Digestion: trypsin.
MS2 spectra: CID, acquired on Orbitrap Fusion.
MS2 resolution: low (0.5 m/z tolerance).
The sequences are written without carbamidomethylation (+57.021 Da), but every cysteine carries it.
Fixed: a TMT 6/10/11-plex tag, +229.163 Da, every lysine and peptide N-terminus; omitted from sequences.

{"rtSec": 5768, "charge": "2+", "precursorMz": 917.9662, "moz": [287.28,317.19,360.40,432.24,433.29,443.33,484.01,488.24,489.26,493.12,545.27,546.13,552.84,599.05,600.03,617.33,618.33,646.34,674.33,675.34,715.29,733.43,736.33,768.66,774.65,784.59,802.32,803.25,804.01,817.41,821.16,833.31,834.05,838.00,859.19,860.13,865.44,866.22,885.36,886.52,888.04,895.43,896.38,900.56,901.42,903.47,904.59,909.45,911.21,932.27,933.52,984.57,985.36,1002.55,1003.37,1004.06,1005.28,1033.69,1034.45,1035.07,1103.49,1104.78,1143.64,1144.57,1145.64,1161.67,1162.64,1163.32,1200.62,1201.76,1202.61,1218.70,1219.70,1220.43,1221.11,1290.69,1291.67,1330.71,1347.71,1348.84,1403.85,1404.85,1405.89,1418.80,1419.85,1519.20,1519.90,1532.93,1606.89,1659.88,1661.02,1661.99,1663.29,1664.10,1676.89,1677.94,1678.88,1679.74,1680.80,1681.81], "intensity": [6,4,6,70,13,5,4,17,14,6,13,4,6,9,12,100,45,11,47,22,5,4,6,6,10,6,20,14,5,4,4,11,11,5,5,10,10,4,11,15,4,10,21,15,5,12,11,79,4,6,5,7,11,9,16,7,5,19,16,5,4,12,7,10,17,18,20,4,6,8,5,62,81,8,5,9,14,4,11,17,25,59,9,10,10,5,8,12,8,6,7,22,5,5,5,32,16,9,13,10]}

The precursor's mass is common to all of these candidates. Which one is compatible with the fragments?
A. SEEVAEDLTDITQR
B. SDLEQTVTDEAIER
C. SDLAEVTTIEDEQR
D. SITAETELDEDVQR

Best fit: B

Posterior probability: 99%
Annotated peaks:
m/z 287.28: y2-NH3+
m/z 317.19: b1+
m/z 432.24: b2+
m/z 433.29: b2+ isotope
m/z 488.24: y4+
m/z 545.27: b3+
m/z 546.13: b3+ isotope
m/z 617.33: y5+
m/z 618.33: y5+ isotope
m/z 646.34: a4+
m/z 674.33: b4+
m/z 675.34: b4+ isotope
m/z 715.29: y6-NH3+
m/z 784.59: b5-H2O+
m/z 802.32: b5+
m/z 833.31: y7+
m/z 885.36: b6-H2O+
m/z 886.52: b6-NH3+
m/z 903.47: b6+
m/z 909.45: parent-H2O++
m/z 984.57: b7-H2O+
m/z 1002.55: b7+
m/z 1033.69: y9+
m/z 1103.49: b8+
m/z 1143.64: y10-H2O+
m/z 1144.57: y10-NH3+
m/z 1161.67: y10+
m/z 1200.62: b9-H2O+
m/z 1218.70: b9+
m/z 1290.69: y11+
m/z 1330.71: b10-NH3+
m/z 1347.71: b10+
m/z 1403.85: y12+
m/z 1418.80: b11+
m/z 1419.85: b11+ isotope
m/z 1661.02: b13+